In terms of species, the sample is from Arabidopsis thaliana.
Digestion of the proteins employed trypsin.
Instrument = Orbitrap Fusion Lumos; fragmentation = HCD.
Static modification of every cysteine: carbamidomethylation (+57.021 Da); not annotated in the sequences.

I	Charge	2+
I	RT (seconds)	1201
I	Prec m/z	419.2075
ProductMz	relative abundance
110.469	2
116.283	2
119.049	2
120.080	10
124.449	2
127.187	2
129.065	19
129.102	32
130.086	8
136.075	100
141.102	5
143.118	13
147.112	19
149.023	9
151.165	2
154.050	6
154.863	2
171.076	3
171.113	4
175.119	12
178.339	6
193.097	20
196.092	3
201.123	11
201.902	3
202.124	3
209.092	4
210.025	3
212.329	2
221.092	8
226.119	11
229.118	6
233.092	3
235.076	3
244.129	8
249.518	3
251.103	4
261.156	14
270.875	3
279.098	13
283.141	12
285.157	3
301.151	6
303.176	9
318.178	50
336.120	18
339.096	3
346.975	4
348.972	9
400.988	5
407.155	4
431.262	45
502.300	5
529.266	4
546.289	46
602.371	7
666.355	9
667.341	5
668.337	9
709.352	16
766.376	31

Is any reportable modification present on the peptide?
No modification to report.

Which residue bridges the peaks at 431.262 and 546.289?
The gap is 115.027, which matches aspartate (D), residue mass 115.027.

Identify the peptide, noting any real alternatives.
- AGYDIGNK (prob. 99%)

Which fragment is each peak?
147.112 y1 | 261.156 y2 | 318.178 y3 | 431.262 y4 | 546.289 y5 | 709.352 y6 | 766.376 y7 | 129.065 b2 | 407.155 b4 | 129.102 y1-H2O | 130.086 y1-NH3 | 244.129 y2-NH3 | 301.151 y3-NH3 | 529.266 y5-NH3 | 143.118 int. IG-CO | 171.113 int. IG | 193.097 int. GY-CO | 201.123 int. DI-CO | 221.092 int. GY | 229.118 int. DI | 251.103 int. YD-CO | 279.098 int. YD | 285.157 int. IGN | 336.120 int. GYD | 136.075 imm(Y)